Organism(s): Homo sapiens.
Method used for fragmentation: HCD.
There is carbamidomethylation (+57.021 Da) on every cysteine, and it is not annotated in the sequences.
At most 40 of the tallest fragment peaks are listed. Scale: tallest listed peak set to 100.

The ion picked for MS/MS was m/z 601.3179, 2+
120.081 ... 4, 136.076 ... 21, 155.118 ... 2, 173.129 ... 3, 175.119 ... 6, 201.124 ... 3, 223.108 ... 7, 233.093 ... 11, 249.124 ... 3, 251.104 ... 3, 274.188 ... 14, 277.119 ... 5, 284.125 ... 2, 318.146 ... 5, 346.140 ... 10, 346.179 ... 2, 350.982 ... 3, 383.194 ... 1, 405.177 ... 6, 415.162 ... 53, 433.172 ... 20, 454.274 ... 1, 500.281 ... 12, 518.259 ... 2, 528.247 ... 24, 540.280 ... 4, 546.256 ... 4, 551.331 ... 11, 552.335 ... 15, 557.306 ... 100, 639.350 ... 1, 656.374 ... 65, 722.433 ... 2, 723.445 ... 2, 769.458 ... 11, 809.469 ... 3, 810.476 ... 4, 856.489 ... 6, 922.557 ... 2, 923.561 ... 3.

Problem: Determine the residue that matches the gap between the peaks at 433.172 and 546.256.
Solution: It works out to 113.084, which fits leucine or isoleucine (L/I) (residue mass 113.084).

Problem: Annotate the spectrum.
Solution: 557.306: y5, 656.374: y6, 415.162: b4-H2O, 528.247: b5-H2O, 136.076: immonium Y, 433.172: b4, 274.188: y2, 500.281: y4, 769.458: y7, 233.093: int(YS-H2O), 346.140: b3, 223.108: int(YS-CO), 856.489: y8, 405.177: a4, 175.119: y1, 318.146: a3, 546.256: b5, 540.280: y5-NH3, 201.124: int(SL), 173.129: int(SL-CO), 251.104: int(YS), 518.259: a5, 284.125: int(GPE), 639.350: y6-NH3, 383.194: int(VGPE)

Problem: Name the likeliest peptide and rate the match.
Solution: (pyro)-QAYSLVGPEVR, probability 99%

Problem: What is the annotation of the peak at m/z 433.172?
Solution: m/z 433.172 is b4: the first 4 residues (QAYS), charge 1+.

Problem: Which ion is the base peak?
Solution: The signal at m/z 557.306 corresponds to y5, namely the last 5 residues (GPEVR), charge 1+.